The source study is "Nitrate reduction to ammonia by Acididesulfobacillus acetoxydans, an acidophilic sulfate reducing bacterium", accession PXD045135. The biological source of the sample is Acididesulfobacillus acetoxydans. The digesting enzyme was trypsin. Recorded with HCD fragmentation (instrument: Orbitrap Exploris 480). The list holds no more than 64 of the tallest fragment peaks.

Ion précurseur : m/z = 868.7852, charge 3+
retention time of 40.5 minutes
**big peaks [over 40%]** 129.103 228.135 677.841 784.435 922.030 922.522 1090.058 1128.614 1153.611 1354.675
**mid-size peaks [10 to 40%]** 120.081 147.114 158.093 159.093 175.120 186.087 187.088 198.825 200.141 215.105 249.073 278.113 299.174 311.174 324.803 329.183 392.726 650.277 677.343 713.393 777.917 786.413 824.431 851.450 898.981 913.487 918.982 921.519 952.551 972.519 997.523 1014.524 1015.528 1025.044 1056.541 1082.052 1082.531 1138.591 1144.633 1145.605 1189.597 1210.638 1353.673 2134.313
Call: NALGAENVYERIFITEPLLDNGR (confidence 0.90)
Mods: none | Chemical formula: C115H182N32O37 | Calculated mass: 2603.3344 Da | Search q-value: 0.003 | Protein match: Adenylyl-sulfate reductase (DEACI_0465, A0A8S0XAH9) | Protein's organism: Acididesulfobacillus acetoxydans | Residues whose order the peaks leave open: N1-A2, G4-E6, N7-I14, P17-G22
Fragment annotation: [(1153.611, "y_20^2"), (784.435, "y_7"), (186.087, "b_2"), (299.174, "b_3"), (1025.044, "y_17^2"), (120.081, "imm F"), (1015.528, "y_9 13C"), (913.487, "y_8"), (1014.524, "y_9"), (158.093, "a_2"), (392.726, "y_7^2"), (175.120, "y_1")]